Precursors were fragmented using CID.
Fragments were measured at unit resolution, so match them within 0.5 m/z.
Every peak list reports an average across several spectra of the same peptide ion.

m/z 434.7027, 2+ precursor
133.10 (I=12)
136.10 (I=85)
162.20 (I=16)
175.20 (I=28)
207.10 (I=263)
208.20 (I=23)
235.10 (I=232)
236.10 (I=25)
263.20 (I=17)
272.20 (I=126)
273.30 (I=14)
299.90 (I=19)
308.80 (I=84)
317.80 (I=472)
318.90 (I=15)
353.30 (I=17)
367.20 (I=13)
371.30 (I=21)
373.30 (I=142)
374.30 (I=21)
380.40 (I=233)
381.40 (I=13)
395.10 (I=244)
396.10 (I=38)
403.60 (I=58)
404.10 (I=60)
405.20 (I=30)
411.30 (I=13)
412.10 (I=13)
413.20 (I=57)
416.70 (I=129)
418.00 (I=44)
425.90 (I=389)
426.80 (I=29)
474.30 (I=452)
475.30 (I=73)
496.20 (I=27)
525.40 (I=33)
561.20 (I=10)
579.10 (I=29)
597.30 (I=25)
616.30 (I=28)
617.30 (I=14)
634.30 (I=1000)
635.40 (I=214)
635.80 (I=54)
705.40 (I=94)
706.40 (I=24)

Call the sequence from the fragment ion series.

Taking the precursor at m/z 434.7027 with its charge of 2+, we get a neutral mass of 867.391 Da.

y series read C-terminus first; origin at water plus a proton (19.018):
y1 175.20: +156.18 = R
y2 272.20: +97.00 = P
y3 373.30: +101.10 = T
y4 474.30: +101.00 = T
y ion 634.30: +160.00 = a gap consistent with C + G
y ion 705.40: +71.10 = A
Going from the last y ion to the whole peptide (MH+): 163.00 = Y

Start at 1.007 (a proton) and follow the b series from the N-terminus:
b ion 235.10: +234.09 = a gap (residues unknown)
b ion 395.10: +160.00 = a gap consistent with C + G
b ion 496.20: +101.10 = T
b ion 597.30: +101.10 = T
Interval from the last b ion to the full peptide (MH+ less H2O): 253.09 = a gap consistent with P + R

Putting the steps together: YA{160.00}TTPR. This is not a full sequence.

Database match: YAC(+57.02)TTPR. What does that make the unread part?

The gap of 160.00 is C(+57.02), calculated 160.031.
The peptide's calculated mass is 867.391 Da.

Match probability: 99%
Assigned peaks: 175.20 y1, 207.10 a2, 235.10 b2, 272.20 y2, 308.80 y5-H2O++, 317.80 y5++, 373.30 y3, 374.30 y3 isotope, 395.10 b3, 396.10 b3 isotope, 425.90 precursor-H2O++, 474.30 y4, 475.30 y4 isotope, 496.20 b4, 597.30 b5, 616.30 y5-H2O, 634.30 y5, 635.40 y5 isotope, 705.40 y6, 706.40 y6 isotope